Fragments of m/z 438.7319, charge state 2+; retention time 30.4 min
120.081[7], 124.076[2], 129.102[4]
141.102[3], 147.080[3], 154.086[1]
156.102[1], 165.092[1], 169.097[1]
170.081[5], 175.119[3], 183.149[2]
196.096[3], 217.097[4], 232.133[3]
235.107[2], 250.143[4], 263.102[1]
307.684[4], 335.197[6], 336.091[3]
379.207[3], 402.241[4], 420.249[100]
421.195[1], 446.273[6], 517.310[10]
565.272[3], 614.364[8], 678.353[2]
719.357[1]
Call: FDPASLAR
ID confidence: 98%
Modified residues: none
Elemental formula: C39H61N11O12
Theoretical neutral mass: 875.4501 Da
Precursor error: -1.0 ppm
Explained peaks: 120.081 -> imm F; 175.119 -> y1; 235.107 -> a2; 263.102 -> b2; 307.684 -> y6++; 446.273 -> y4; 517.310 -> y5; 614.364 -> y6

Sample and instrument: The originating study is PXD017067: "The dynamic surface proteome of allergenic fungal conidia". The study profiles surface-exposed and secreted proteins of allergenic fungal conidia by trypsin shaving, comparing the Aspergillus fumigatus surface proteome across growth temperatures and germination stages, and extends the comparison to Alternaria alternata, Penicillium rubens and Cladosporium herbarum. Live conidia washed in ammonium bicarbonate, shaved with trypsin for 5 min, filtered and dried; secreted proteins purified by C4 SPE and digested. Nano-RSLC C18 reversed-phase, Q Exactive Plus/HF, positive mode, Top10 DDA with HCD. The sample: material: resting conidia. Enzymatic digestion was performed using trypsin.